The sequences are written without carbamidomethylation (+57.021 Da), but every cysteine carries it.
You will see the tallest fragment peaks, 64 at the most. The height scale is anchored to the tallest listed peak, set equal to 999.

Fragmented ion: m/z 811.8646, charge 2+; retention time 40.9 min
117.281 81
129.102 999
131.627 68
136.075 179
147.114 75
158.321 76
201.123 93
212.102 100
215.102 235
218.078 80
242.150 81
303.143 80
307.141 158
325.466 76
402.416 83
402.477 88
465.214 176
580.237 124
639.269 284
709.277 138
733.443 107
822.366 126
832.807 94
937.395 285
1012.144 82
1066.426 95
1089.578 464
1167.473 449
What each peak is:
ion	m/z
y1-H2O	129.10
y10	1167.47
y8	937.40
y11-H2O²⁺	639.27
b2	215.10
y4	465.21
y2	307.14
y6	709.28
y7	822.37
y5	580.24
y9	1066.43
internal IQ	242.15
y1	147.11
Sequence: VDIQTEDLEDGTCK, firm, 99%
Modified residues: only the fixed ones
Monoisotopic mass: 1621.7141 Da
Precursor error: +0.3 ppm
Protein: Filamin-B (FLNB, O75369)
Position in protein: 2045-2058
Precursor neutral mass: 1621.715 Da
Residues the ladder does not order: V1-D2, I3-Q4, G11-T12

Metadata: Material from Homo sapiens was analysed. For digestion, trypsin was used. Instrument used: Q Exactive HF.